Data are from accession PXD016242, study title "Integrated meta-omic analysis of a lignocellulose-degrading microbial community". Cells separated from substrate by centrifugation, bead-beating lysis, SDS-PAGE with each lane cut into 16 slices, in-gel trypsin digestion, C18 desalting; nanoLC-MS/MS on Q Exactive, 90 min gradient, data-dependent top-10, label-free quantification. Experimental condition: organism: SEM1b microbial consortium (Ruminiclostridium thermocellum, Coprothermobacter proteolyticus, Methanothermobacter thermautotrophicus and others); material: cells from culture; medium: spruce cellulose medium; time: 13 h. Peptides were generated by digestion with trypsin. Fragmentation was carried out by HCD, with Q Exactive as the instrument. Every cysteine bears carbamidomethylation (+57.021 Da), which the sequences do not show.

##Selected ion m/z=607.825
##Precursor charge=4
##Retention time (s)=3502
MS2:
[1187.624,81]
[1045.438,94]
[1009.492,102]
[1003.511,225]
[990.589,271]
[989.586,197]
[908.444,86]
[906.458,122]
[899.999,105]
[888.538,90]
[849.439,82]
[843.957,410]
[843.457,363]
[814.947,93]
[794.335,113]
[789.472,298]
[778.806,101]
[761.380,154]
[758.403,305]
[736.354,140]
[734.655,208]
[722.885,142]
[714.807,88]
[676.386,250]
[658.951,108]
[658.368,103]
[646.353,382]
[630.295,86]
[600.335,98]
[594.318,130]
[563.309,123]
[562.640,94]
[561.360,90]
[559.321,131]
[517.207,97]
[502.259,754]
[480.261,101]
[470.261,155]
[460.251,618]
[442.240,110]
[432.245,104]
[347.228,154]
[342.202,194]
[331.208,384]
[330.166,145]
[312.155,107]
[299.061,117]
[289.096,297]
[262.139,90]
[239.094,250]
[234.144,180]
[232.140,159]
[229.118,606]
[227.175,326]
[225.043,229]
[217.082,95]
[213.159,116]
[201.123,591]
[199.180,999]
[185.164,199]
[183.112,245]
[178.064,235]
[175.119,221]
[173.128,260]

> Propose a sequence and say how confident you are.
CQIDLIGIAEKVEERLEGLDK (99%)

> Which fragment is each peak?
262.139 [y2] | 432.245 [y4] | 480.261 [y8++] | 1187.624 [y10] | 594.318 [y10++] | 658.368 [y11++] | 722.885 [y12++] | 758.403 [y13++] | 814.947 [y14++] | 843.457 [y15++] | 562.640 [y15+++] | 899.999 [y16++] | 600.335 [y16+++] | 289.096 [b2] | 517.207 [b4] | 630.295 [b5] | 843.957 [y15++ iso1]
Looks chimeric with: LDLSSNSITVIDTILSK [z=3] - 229.118 [b2] | 234.144 [y2] | 342.202 [b3] | 347.228 [y3] | 561.360 [y5] | 676.386 [y6] | 789.472 [y7] | 888.538 [y8] | 989.586 [y9]